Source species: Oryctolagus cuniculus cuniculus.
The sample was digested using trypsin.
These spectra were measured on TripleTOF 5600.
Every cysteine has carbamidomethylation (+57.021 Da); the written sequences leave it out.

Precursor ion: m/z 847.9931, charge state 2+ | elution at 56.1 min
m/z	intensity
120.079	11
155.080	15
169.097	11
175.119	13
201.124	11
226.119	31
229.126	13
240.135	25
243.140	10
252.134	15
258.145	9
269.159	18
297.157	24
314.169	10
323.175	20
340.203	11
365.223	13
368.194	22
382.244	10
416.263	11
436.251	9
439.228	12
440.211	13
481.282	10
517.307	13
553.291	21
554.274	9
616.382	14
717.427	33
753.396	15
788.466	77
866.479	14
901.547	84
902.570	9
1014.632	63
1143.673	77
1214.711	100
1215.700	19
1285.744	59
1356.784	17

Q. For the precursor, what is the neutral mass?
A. 1693.972 Da, obtained as 2 × (m/z − 1.00728).

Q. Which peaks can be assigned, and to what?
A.
* 175.119 = y1 +R
* 416.263 = y4 +GIA
* 517.307 = y5 +T
* 616.382 = y6 +V
* 717.427 = y7 +T
* 788.466 = y8 +A
* 901.547 = y9 +L
* 1014.632 = y10 +L
* 1143.673 = y11 +E
* 1214.711 = y12 +A
* 1285.744 = y13 +A
* 1356.784 = y14 +A
* 481.282 = b6
* 155.080 = GP internal
* 169.097 = PA internal
* 201.124 = TV internal
* 226.119 = AGP internal
* 240.135 = PAA internal
* 258.145 = VTG internal
* 297.157 = AGPA internal
* 314.169 = AEL internal

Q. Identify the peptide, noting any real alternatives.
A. LAGPAAAELLATVTGIAR
Chance of being right: 99%

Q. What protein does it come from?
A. Chromosome 1 open reading frame 56 (C1orf56, G1U9A7), residues 80 to 97.